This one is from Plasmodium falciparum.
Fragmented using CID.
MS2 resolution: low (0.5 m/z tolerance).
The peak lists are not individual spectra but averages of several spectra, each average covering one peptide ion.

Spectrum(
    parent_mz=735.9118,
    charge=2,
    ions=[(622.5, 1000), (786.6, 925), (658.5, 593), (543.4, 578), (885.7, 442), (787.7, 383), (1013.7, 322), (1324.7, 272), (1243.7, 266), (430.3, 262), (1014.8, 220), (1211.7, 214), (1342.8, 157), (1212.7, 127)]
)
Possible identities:
1) LNDDQVKDILGLK (confidence 99%)
PTMs: none | Elemental formula: C64H111N17O22 | Monoisotopic mass: 1469.8090 Da | Cleavages seen: 9 of 12 | Protein match: Endoplasmic reticulum-resident calcium binding protein (ERC, Q8IIR7) | Residues: 44-56 | Residues the ladder does not order: L1-N2, L10-G11
Fragment matches:
430.3  y4
543.4  y5
658.5  y6
786.6  y7
885.7  y8
1013.7  y9
1243.7  y11
622.5  y11++
1211.7  b11
1324.7  b12
787.7  y7 13C
1014.8  y9 13C
1212.7  b11 13C